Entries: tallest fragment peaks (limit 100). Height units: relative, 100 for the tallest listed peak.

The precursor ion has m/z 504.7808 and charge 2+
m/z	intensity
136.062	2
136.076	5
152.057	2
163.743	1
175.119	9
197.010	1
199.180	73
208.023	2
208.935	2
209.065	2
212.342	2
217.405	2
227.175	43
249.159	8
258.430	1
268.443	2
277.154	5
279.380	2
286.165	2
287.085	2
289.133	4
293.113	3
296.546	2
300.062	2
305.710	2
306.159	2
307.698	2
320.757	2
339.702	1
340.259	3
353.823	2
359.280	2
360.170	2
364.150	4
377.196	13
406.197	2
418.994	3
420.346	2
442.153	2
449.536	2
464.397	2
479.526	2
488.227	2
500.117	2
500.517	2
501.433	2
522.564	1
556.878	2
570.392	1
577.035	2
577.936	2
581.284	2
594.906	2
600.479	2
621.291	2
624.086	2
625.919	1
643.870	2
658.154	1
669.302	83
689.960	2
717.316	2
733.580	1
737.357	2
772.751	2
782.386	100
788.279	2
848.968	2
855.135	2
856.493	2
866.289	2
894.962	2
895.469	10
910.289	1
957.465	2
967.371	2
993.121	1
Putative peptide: LLIYEAMR
Probability correct: 99%
Next best: -
Mass error: -0.3 ppm
Backbone bonds with an ion: 6 of 7
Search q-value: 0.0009
Protein: uracil phosphoribosyltransferase (CHLRE_11g467778v5, A0A2K3D7Z5)
Taxon: Chlamydomonas reinhardtii
Precursor neutral mass: 1007.547 Da
Peak identities:
m/z 136.076: imm. Y
m/z 175.119: y1
m/z 199.180: a2
m/z 227.175: b2
m/z 249.159: int. IY-CO
m/z 277.154: int. IY
m/z 289.133: y2-NH3
m/z 293.113: int. YE
m/z 306.159: y2
m/z 340.259: b3
m/z 360.170: y3-NH3
m/z 364.150: int. YEA
m/z 377.196: y3
m/z 406.197: int. IYE
m/z 488.227: y4-H2O
m/z 669.302: y5
m/z 782.386: y6
m/z 895.469: y7

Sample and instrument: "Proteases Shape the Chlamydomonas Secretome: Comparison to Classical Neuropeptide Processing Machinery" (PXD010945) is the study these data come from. In terms of species, the sample is from Chlamydomonas reinhardtii. Conditions of this sample: material: soluble secretome of mating gametes; extract: SDS-PAGE gel slice, tryptic digest. Peptides were generated by digestion with trypsin. Data were collected on Orbitrap Fusion.